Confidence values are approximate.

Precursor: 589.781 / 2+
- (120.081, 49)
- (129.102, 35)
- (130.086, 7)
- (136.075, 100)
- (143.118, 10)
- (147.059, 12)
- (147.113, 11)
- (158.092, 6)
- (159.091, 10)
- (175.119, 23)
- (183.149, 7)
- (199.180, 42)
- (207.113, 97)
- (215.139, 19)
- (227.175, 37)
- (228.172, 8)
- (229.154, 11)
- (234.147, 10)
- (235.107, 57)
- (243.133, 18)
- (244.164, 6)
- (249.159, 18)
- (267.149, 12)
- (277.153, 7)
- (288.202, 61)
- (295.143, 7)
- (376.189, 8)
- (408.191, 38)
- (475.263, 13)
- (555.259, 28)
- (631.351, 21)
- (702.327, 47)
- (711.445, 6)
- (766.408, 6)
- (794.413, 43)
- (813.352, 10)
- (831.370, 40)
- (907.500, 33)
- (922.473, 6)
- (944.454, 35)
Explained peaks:
imm. F	120.081
y1-H2O	129.102
y1-NH3	130.086
imm. Y	136.075
y1	147.113
a2	207.113
internal LE-CO	215.139
y2	234.147
b2	235.107
internal LE	243.133
internal YL-CO	249.159
internal FF-CO	267.149
internal YL	277.153
internal FF	295.143
y3	408.191
y4	555.259
y5	702.327
y6-H2O	813.352
y6	831.370
y7	944.454
Ranking: {"AYLEFFC(pam)SK": "90%"}
Mods: propionamide on C7
Matched intensity: 64%
Backbone bonds with an ion: 7 of 8
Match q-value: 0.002
Order taken from the database: A1-Y2

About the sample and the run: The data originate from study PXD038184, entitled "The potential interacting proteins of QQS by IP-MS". The sample was obtained from Arabidopsis thaliana. Sample conditions: material: anthers; time: flower stage 12-15; extract: immunoprecipitate. Enzyme: trypsin. Which instrument and fragmentation? LTQ and HCD.